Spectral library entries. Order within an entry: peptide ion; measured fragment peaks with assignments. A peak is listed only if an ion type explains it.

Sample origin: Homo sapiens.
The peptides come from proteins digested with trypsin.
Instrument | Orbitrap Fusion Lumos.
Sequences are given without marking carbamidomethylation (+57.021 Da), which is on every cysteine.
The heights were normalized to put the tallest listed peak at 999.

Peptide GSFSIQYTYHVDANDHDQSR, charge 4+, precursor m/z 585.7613
```
[101.0716:136] imm(Q)
[110.0721:332] imm(H)
[117.0668:82] a2
[120.0816:999] imm(F)
[136.0766:207] imm(Y)
[145.0618:84] b2
[173.1295:400] internal SI-CO
[175.1198:131] y1
[201.1246:124] internal SI
[207.1136:171] internal SF-CO
[235.1075:58] internal SF
[242.1510:88] internal IQ
[264.1358:68] a3
[274.1197:116] b3-H2O
[292.1310:48] b3
[301.1304:77] internal YH
[321.6523:79] y5^2
[329.1828:42] internal SIQ
[361.1511:54] b4-H2O
[390.2122:158] y3
[402.1777:55] internal TYH
[431.8595:54] y11^3
[471.7079:62] y8^2
[505.2385:129] y4
[529.2184:65] y9^2
[578.7509:68] y10^2
[642.2977:198] y5
[647.2866:157] y11^2
[728.8108:59] y12^2
[757.3256:54] y6
[779.3412:63] y13^2
[779.8439:104] y13^2 13C
[860.8787:104] y14^2
[915.9011:43] y15-H2O^2
[916.3938:96] y15-NH3^2
[942.4070:82] y8
[1057.4270:195] y9
[1156.5070:106] y10
```
Confidence: 99%

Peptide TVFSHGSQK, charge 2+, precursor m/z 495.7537
```
[101.0714:60] imm(Q)
[110.0721:39] imm(H)
[120.0814:94] imm(F)
[129.1030:155] y1-H2O
[130.0871:31] y1-NH3
[147.1136:64] y1
[173.1293:999] a2
[183.1125:17] b2-H2O
[201.1244:320] b2
[278.6478:53] y5^2
[322.1629:31] y6^2
[362.2049:24] y3
[395.6977:273] y7^2
[410.1829:24] internal HGSQ
[419.2260:111] y4
[445.2302:59] y8^2
[486.7514:39] parent-H2O^2
[556.2906:126] y5
[643.3171:190] y6
[772.3751:69] y7-H2O
[790.3866:706] y7
```
Confidence: 99%

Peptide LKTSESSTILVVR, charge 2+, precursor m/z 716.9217
```
[171.0773:18] internal TS-H2O
[175.1189:102] y1
[189.0869:20] internal TS
[217.0825:18] internal SE
[225.1592:46] b2-NH3
[230.1507:20] internal KT
[242.1862:363] b2
[257.1610:17] y2-NH3
[274.1863:45] y2
[300.1194:18] internal TSE-H2O
[318.1282:17] internal TSE
[325.2226:29] b3-H2O
[343.2355:111] b3
[373.2582:45] y3
[486.3371:53] y4
[541.2991:17] b5-H2O
[559.3086:35] b5
[599.4279:37] y5
[651.3770:42] y12-H2O^2
[660.3804:168] y12^2
[700.4767:52] y6
[707.9177:93] parent-H2O^2
[787.5053:117] y7
[856.5260:14] y8-H2O
[874.5369:300] y8
[985.5712:17] y9-H2O
[1003.5770:141] y9
[1060.5970:14] b10
[1072.5950:22] y10-H2O
[1090.6100:402] y10
[1173.6470:151] y11-H2O
[1191.6570:999] y11
```
Confidence: 99%

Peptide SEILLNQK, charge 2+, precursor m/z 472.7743
```
[101.0712:92] imm(Q)
[129.1024:212] y1-H2O
[130.0867:54] y1-NH3
[147.1129:92] y1
[189.0870:779] a2
[199.1806:166] internal IL-CO
[217.0820:999] b2
[227.1756:159] internal IL
[228.1348:61] internal LN
[243.1092:96] internal NQ
[257.1606:85] y2-H2O
[258.1449:154] y2-NH3
[275.1719:138] y2
[330.1661:220] b3
[341.2206:49] internal LLN
[356.1910:63] internal LNQ
[372.1838:142] y3-NH3
[389.2136:303] y3
[485.2721:72] y4-NH3
[502.2984:638] y4
[598.3585:56] y5-NH3
[615.3828:769] y5
[711.4402:57] y6-NH3
[728.4664:692] y6
```
Confidence: 99%

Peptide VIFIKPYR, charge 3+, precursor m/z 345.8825
```
[112.0871:23] imm(R-NH3)
[120.0810:999] imm(F)
[136.0759:213] imm(Y)
[158.0927:34] y1-NH3
[175.1191:333] y1
[185.1650:355] a2
[213.1602:54] b2
[218.1220:24] y3^2
[226.1556:17] internal KP
[233.1289:71] internal PY-CO
[233.1651:452] internal IF-CO
[242.1863:40] internal IK
[261.1238:57] internal PY
[261.1601:87] internal IF
[273.6544:31] y4-NH3^2
[282.1683:51] y4^2
[321.1567:61] y2-NH3
[338.1817:44] y2
[412.2452:30] y6^2
[417.2257:42] y3-H2O
[418.2087:150] y3-NH3
[435.2354:726] y3
[545.3240:23] y4-H2O
[546.3041:75] y4-NH3
[563.3303:499] y4
[676.4142:239] y5
```
Confidence: 99%

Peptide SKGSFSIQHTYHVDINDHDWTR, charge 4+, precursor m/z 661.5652
```
[101.0718:219] imm(Q)
[110.0722:999] imm(H)
[120.0817:856] imm(F)
[136.0767:442] imm(Y)
[175.1199:413] y1
[198.1238:132] b2-H2O
[199.1090:166] b2-NH3
[216.1356:359] b2
[357.6705:166] y5^2
[379.1629:126] internal GSFS
[462.2484:579] y3
[528.7501:147] y8^2
[577.2756:352] y4
[635.7972:122] y10^2
[704.3270:190] y11^2
[714.3354:666] y5
[829.3614:204] y6
[904.9155:160] y14^2
[943.4015:294] y7
[960.4313:163] y15-NH3^2
[1056.5000:196] y8
[1171.5220:401] y9
[1270.5861:181] y10
```
Confidence: 99%